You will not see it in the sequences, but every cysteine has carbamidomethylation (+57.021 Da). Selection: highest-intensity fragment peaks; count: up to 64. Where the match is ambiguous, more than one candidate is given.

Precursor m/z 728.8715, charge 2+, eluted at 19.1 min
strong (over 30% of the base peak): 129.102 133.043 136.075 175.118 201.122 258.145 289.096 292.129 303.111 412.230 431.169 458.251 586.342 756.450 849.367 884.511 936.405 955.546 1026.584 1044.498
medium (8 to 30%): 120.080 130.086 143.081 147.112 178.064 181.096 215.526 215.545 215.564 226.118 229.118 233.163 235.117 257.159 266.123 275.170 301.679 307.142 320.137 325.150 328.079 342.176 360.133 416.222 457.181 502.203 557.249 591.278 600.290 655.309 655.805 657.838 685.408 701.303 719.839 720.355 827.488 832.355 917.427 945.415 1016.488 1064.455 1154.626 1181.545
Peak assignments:
175.118	y1
458.251	y3
586.342	y4
685.408	y5
756.450	y6
827.488	y7
884.511	y8
955.546	y9
1026.584	y10
1154.626	y11
657.838	y12²⁺
143.081	b2
303.111	b3
431.169	b4
502.203	b5
701.303	b8
720.355	p-NH3²⁺
360.133	int ACQ
133.043	immonium C(cam)
Proposed sequence: AACQAAGAAVKPWR - very likely, 90%
Monoisotopic mass: 1455.7405 Da; Intensity explained: 41%; Bond coverage: 11 of 13; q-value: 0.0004

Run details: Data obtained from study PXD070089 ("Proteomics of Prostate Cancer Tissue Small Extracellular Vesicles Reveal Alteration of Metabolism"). Taxonomy: Mus musculus. The study compares the proteome of small extracellular vesicles isolated from orthotopic prostate tumours in nude mice with those from normal prostate tissue, to find metabolic changes linked to prostate cancer. Tumours came from implanted luciferase-labelled prostate cancer cells, and tissues were harvested after four weeks. The sample: material: prostate tissue small extracellular vesicles; extract: ultracentrifugation with iodixanol density cushion. Digested with trypsin. Note that the data were acquired on Q Exactive HF with HCD fragmentation.